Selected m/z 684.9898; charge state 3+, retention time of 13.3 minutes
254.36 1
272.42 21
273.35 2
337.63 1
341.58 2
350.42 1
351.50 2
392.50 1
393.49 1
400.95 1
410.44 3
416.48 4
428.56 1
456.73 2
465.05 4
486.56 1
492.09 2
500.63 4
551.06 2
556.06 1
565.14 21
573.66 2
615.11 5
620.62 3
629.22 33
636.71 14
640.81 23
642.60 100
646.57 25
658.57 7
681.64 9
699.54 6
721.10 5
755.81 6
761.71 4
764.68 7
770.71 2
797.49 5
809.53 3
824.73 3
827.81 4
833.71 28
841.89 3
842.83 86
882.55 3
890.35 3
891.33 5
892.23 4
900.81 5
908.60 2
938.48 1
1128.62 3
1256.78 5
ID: [TMT6plex]-ADREVQAEQPSSSS[Phospho]PR
Assignment confidence: fairly high, 90%
Molecular formula: C77[13C]4H135N25[15N]O34P
Calculated mass: 2051.9476 Da
Bond coverage: 8 of 15
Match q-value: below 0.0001
Measured neutral mass: 2051.948 Da
Peak identities: 272.42 y2; 416.48 b2; 465.05 b6(2+); 500.63 b7(2+); 565.14 b8(2+); 629.22 b9(2+); 699.54 y7-98; 721.10 b11(2+); 764.68 b12(2+); 770.71 y14-98(2+); 797.49 y7; 842.83 b14-98(2+); 882.55 b14-18(2+); 891.33 b15-98(2+); 1128.62 b8; 1256.78 b9

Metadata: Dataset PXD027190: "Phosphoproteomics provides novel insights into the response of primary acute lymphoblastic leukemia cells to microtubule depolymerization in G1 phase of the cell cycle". Sample: Homo sapiens. Sample conditions: strain: ALL-5 primary acute lymphoblastic leukemia cells; material: cells (G1 phase, elutriated); health: acute lymphoblastic leukemia; medium: Iscove's Modified Dulbecco's Medium with supplements; extract: phosphopeptide enriched (TiO2 and Fe-NTA). Cleaved with trypsin. The experiment used Orbitrap Fusion Lumos as its mass spectrometer. Low-resolution MS/MS; allow 0.5 m/z on fragment masses.